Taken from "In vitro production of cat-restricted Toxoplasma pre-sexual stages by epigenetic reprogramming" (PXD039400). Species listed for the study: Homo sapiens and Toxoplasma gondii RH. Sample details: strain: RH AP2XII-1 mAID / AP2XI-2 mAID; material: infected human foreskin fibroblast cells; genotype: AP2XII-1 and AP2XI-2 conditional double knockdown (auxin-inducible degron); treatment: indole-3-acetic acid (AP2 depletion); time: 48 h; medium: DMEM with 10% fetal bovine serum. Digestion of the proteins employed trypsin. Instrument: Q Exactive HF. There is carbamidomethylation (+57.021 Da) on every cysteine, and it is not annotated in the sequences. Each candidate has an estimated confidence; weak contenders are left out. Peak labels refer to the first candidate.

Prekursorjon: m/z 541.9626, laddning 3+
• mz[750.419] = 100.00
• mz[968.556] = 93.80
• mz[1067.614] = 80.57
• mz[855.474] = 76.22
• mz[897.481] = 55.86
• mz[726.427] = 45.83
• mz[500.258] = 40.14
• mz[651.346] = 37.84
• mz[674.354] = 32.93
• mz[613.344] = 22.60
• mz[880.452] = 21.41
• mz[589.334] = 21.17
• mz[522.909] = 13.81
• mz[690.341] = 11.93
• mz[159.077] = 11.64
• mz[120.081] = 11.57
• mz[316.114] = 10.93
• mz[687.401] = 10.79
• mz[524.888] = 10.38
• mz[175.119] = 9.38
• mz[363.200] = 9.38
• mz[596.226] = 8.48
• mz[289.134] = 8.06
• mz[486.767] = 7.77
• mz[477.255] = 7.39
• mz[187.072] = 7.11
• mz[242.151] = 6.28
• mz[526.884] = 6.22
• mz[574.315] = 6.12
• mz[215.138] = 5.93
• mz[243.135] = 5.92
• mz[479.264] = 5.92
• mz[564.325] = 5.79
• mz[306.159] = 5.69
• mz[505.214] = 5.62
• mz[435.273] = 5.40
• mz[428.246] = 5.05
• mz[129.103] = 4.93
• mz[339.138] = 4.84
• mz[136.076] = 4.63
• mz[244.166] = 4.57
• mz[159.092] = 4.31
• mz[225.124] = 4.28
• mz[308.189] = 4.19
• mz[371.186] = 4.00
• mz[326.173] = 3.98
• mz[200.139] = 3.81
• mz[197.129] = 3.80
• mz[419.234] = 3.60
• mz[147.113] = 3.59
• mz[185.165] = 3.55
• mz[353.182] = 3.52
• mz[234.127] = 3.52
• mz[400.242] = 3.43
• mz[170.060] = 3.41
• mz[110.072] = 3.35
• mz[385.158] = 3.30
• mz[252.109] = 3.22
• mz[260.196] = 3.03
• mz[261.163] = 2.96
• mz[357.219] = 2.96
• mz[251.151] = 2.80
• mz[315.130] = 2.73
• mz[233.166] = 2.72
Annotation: 175.12 (y1 +R) | 363.20 (y3 +ST) | 500.26 (y4 +H) | 613.34 (y5 +L) | 726.43 (y6 +L) | 855.47 (y7 +E) | 968.56 (y8 +L) | 1067.61 (y9 +V) | 187.07 (b2 +DA) | 316.11 (b3 +E) | 419.23 (y7-H2O++) | 589.33 (y10-H2O++) | 880.45 (b8-H2O) | 159.08 (a2) | 215.14 (int. EL-CO) | 225.12 (int. EL-H2O) | 242.15 (int. LQ) | 243.14 (int. EL) | 251.15 (int. LH) | 110.07 (imm. H)
Peptide: DAELQVLELLHSTR
Match probability: 99%
Precursor error: +2.0 ppm; Matched intensity: 52%; Bonds covered: 10 of 13; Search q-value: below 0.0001; Protein match: TAF7-like RNA polymerase II TAF7L (BN1205_093300, B6KA08); Position in protein: 390-403